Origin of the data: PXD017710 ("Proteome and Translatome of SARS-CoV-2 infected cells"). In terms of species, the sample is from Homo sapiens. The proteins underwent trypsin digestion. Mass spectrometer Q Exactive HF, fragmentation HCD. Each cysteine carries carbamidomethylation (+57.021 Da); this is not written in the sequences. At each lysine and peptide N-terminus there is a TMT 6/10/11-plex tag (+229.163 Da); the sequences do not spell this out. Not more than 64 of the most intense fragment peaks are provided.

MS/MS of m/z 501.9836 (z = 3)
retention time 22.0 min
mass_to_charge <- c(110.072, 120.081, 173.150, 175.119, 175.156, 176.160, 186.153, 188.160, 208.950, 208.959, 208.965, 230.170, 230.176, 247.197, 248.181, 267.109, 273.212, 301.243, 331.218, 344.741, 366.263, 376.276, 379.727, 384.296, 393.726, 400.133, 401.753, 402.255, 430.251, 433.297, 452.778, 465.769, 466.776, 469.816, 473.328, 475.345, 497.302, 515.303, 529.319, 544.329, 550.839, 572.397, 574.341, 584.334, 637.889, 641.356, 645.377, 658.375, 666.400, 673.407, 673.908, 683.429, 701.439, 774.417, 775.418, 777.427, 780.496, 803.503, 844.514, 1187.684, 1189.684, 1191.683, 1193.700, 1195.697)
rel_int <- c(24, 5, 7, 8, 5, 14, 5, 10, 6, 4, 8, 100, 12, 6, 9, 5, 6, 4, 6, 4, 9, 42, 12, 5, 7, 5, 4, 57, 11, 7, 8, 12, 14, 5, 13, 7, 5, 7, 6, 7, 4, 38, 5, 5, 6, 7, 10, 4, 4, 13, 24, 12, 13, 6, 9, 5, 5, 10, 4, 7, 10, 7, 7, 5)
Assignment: TKDEPVK (almost certain, 99%)
Intensity explained: 44%
Bonds covered: 6 of 6
Protein's organism: Homo sapiens
Neutral mass: 1502.929 Da
Explained peaks: [(230.170, "intact tag"), (331.218, "b1"), (344.741, "b2 2+"), (376.276, "y1"), (402.255, "b3 2+"), (466.776, "b4 2+"), (475.345, "y2"), (515.303, "b5 2+"), (572.397, "y3"), (683.429, "y4-H2O"), (701.439, "y4"), (803.503, "b3")]